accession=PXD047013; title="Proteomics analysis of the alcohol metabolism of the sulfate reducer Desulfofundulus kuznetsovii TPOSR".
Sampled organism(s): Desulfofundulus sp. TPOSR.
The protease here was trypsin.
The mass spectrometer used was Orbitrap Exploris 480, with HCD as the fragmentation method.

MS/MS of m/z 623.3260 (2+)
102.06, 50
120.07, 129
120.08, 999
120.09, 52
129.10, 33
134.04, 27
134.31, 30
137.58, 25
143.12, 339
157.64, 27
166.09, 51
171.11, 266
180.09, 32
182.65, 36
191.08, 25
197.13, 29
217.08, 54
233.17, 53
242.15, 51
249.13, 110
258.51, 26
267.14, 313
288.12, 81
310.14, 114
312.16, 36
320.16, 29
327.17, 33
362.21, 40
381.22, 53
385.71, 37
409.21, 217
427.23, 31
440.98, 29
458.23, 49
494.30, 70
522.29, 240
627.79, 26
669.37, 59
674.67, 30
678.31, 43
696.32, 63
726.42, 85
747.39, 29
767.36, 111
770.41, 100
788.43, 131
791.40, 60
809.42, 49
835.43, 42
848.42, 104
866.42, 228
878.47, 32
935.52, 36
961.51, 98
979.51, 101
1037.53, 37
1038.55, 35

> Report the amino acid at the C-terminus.
Threonine (T).

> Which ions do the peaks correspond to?
ion	m/z
y1	120.07
y2	267.14
y7	788.43
b2	171.11
b3	242.15
b5	458.23
b8	767.36
b9	866.42
b10	979.51
y1-H2O	102.06
y2-H2O	249.13
y3-H2O	362.21
y7-H2O	770.41
b9-H2O	848.42
b10-H2O	961.51
a2	143.12
int(DT)	217.08
int(ADT)	288.12
int(PPD)	310.14
int(PDV)	312.16
int(PPDV)	409.21
int(PPDVL)	522.29
int(PPDVLF)	669.37
imm F	120.08

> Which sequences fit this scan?
AVADTPPDVLFT
Confidence: 99%

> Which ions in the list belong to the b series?
b2, b3, b5, b8, b9 and b10.

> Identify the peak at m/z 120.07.
Peak at m/z 120.07, assigned y1: the last residue (T), charge 1+.

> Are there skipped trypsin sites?
It has none.